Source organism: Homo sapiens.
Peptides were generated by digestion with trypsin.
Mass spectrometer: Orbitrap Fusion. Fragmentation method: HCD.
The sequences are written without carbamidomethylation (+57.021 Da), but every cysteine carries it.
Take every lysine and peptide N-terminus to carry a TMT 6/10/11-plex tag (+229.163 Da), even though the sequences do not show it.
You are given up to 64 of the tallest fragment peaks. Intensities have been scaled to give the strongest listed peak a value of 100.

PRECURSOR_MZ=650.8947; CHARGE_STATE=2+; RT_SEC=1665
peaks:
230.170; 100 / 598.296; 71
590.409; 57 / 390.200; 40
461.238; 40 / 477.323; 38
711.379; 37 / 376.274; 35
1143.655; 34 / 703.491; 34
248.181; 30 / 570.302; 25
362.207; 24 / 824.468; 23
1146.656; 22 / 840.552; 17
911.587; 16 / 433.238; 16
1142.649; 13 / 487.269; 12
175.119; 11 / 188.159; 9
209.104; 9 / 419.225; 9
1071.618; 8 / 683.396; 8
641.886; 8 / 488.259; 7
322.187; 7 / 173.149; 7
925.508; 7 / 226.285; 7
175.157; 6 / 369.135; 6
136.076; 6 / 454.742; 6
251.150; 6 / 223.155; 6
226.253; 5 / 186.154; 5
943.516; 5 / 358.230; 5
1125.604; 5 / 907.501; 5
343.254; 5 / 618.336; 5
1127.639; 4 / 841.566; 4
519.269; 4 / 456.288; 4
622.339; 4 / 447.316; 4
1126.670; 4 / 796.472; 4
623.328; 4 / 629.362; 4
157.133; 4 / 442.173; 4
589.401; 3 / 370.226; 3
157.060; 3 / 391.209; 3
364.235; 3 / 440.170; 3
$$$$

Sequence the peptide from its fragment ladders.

Charge 2+ and m/z 650.8947 put the neutral mass of the precursor at 1299.775 Da.

y ions read from the C-terminal end; the starting point is water plus a proton (19.018):
y1 376.274: +357.256 = K(+229.16)
y2 477.323: +101.049 = T
y3 590.409: +113.086 = L/I
y4 703.491: +113.082 = L/I
y5 840.552: +137.061 = H
y6 911.587: +71.035 = A
From the last y ion to the intact peptide (MH+): 389.20 = C(+57.02) with the terminal +229.16

The b-ion series, read from the N-terminus, with a start of 1.007 (one proton):
b1 390.200: +389.193 = C(+57.02) with the terminal +229.16
b2 461.238: +71.038 = A
b3 598.296: +137.058 = H
b4 711.379: +113.083 = L/I
b5 824.468: +113.089 = L/I
b6 925.508: +101.040 = T
Subtracting water and the last b ion from MH+: 357.26 = K(+229.16)

The matching peptide is CAHILTK; 1299.774 Da is its calculated mass. Note that the steps do not separate L from I.

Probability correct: 99%
Identified fragments: 209.10: int(AH), 223.16: int(HI-CO), 230.17: tag ion, 251.15: int(HI), 322.19: int(AHI), 362.21: a1, 364.24: int(HIL), 376.27: y1, 390.20: b1, 433.24: a2, 461.24: b2, 477.32: y2, 570.30: a3, 590.41: y3, 598.30: b3, 641.89: precursor-H2O²⁺, 703.49: y4, 711.38: b4, 796.47: a5, 824.47: b5, 840.55: y5, 907.50: b6-H2O, 911.59: y6, 925.51: b6